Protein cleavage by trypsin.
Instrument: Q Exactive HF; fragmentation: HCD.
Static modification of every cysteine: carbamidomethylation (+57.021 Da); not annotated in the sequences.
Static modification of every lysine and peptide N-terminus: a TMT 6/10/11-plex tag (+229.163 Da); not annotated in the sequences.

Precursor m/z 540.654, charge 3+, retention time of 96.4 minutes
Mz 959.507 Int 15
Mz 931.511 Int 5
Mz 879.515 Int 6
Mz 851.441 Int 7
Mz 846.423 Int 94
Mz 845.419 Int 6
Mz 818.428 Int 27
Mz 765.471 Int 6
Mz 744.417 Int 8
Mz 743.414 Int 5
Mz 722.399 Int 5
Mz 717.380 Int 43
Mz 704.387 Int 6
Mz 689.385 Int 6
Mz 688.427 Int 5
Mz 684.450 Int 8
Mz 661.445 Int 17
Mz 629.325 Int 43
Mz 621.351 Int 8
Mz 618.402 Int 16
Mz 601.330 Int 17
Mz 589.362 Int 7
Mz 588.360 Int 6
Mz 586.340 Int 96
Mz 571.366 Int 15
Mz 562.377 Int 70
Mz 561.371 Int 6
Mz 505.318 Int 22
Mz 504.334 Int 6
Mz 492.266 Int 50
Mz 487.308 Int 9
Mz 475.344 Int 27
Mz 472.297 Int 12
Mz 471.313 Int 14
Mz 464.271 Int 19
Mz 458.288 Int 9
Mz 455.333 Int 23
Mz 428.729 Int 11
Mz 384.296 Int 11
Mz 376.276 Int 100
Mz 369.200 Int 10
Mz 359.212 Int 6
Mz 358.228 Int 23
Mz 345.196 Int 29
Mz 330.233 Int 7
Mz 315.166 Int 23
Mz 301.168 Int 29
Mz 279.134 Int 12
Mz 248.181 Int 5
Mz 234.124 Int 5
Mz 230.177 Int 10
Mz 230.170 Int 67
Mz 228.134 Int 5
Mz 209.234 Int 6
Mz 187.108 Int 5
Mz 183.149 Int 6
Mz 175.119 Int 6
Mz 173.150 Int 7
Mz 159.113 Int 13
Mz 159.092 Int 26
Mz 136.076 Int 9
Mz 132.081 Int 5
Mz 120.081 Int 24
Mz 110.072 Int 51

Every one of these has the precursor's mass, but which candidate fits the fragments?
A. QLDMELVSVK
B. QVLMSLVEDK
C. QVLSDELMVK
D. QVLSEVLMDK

Answer: A
Matched b and y fragment ions: 10 for A, 2 for B, 3 for C and 2 for D.

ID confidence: 99%
Fragment ions: {"376.276": "y1 +K", "475.344": "y2 +V", "562.377": "y3 +S", "661.445": "y4 +V", "358.228": "b1 +Q", "471.313": "b2 +L", "586.340": "b3 +D", "717.380": "b4 +M", "846.423": "b5 +E", "959.507": "b6 +L", "330.233": "a1", "689.385": "a4", "818.428": "a5", "931.511": "a6", "159.113": "VS-CO internal", "187.108": "VS internal", "230.170": "tag ion"}
Apparently also in the isolation window: DFHINFLEK (3+, m/z 540.98): b2 492.266, y2 505.318, y3 618.402, b3 629.325, y4 765.471, y5 879.515